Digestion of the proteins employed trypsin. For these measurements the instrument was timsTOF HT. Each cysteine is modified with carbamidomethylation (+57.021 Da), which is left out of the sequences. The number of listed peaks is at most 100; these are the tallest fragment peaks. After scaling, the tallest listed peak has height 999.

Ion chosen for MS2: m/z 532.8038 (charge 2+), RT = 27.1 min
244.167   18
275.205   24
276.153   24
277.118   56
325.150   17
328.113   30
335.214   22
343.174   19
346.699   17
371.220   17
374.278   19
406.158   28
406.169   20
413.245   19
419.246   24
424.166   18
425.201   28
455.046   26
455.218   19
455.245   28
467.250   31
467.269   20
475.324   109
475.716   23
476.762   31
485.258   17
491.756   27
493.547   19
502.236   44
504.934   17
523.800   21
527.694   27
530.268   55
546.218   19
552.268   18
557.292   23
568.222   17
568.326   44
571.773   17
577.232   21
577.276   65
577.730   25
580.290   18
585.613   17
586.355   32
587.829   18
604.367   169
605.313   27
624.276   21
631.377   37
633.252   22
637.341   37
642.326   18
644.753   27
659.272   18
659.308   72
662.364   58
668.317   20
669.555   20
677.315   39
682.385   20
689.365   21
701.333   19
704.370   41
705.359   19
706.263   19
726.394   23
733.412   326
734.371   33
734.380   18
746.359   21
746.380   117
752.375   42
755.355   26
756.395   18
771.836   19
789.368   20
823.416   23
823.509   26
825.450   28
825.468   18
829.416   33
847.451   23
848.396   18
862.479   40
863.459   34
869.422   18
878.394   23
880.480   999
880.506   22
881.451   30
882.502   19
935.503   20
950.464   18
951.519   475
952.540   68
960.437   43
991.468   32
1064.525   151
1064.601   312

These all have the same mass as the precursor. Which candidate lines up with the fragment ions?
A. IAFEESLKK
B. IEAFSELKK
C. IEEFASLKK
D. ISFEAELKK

A (IAFEESLKK). The b and y ions that match come to 7 for A, 4 for B, 4 for C and 3 for D.

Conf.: confident, 99%
Fragment matches: 880.480: y7, 951.519: y8, 733.412: y6, 1064.601: precursor, 604.367: y5, 475.324: y4, 659.308: b6-H2O, 277.118: FE internal, 862.479: y7-H2O, 677.315: b6, 863.459: y7-NH3, 586.355: y5-H2O, 467.250: y8-H2O++, 275.205: y2, 523.800: precursor-H2O++